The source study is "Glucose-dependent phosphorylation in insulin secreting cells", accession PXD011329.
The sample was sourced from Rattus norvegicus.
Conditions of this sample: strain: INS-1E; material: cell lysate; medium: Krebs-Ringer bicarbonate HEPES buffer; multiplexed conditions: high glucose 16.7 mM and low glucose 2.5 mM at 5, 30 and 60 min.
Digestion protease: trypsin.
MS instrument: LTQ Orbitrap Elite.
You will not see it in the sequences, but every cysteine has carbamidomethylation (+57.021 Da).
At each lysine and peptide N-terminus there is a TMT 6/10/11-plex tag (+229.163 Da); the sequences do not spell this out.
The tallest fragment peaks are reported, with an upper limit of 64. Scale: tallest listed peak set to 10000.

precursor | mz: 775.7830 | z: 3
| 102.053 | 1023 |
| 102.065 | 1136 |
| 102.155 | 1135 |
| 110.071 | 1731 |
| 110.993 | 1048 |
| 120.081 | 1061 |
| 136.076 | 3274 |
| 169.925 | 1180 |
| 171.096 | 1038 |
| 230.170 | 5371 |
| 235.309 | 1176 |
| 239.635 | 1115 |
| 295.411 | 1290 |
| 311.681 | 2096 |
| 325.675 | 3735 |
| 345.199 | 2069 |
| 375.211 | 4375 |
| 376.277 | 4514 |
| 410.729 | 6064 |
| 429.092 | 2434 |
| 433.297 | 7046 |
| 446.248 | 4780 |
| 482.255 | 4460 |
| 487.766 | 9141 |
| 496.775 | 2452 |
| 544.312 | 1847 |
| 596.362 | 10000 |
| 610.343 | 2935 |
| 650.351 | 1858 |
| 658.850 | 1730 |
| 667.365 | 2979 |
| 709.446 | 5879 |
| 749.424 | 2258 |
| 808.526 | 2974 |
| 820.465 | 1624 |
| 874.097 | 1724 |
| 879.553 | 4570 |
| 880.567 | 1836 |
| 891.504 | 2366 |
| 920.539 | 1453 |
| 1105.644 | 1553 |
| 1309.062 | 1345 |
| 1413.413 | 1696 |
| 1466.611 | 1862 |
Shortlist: {"DHPAVAATLNNLAVLYGK": "99%"}
Modifications: only the fixed ones
Molecular formula: C100[13C]8H175N25[15N]2O29
Theoretical neutral mass: 2324.3258 Da
Explained intensity: 79%
Bonds covered: 15 of 17
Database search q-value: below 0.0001
Observed mass: 2324.327 Da
Labelled peaks:
  110.071 immonium H
  136.076 immonium Y
  230.170 cleaved tag
  325.675 b4++
  345.199 b1
  375.211 b5++
  376.277 y1
  410.729 b6++
  433.297 y2
  446.248 b7++
  482.255 b2
  487.766 b8-H2O++
  496.775 b8++
  544.312 b9-H2O++
  596.362 y3
  610.343 b10++
  650.351 b4
  658.850 b11-NH3++
  667.365 b11++
  709.446 y4
  749.424 b5
  808.526 y5
  820.465 b6
  879.553 y6
  891.504 b7